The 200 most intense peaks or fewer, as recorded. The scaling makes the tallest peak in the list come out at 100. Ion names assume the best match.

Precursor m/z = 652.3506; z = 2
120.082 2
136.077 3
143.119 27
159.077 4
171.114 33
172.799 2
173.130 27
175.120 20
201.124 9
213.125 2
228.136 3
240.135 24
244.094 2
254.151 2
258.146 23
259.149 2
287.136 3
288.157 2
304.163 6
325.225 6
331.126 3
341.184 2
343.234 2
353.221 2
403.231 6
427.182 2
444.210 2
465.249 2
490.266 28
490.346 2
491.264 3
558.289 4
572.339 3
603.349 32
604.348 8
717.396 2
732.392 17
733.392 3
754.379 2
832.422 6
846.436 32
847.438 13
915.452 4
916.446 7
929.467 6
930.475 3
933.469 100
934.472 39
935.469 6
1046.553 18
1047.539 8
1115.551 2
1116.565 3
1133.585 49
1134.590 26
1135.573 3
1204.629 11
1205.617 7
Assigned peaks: {"143.119": "a2", "159.077": "int. AS", "171.114": "b2", "173.130": "int. SL-CO", "175.120": "y1", "201.124": "int. SL", "240.135": "b3-H2O", "244.094": "int. NE", "258.146": "b3", "259.149": "b3 13C", "287.136": "y2-NH3", "288.157": "int. SLS", "304.163": "y2", "331.126": "int. SNE", "353.221": "b4-H2O", "403.231": "y3", "444.210": "int. LSNE", "490.266": "y4", "558.289": "y10-H2O²⁺", "603.349": "y5", "604.348": "y5 13C", "732.392": "y6", "733.392": "y6 13C", "846.436": "y7", "847.438": "y7 13C", "915.452": "y8-H2O", "916.446": "y8-NH3", "933.469": "y8", "934.472": "y8 13C", "935.469": "y8 13C2", "1046.553": "y9", "1116.565": "y10-NH3", "1133.585": "y10", "1134.590": "y10 13C", "1204.629": "y11"}
Best hit: VASLSNELSVER (confidence 0.99)
Mods: none
Formula: C54H94N16O21
Precursor error: +6.7 ppm
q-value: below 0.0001
Observed mass: 1302.687 Da
Residues the ladder does not order: none

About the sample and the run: The material is from Arabidopsis thaliana. Sample conditions: strain: Col-0; genotype: wild type; material: seedlings (cotyledons); treatment: lincomycin; time: 6 days after sowing; extract: soluble protein fraction. Digestion enzyme: trypsin. Note that the instrument was Q Exactive.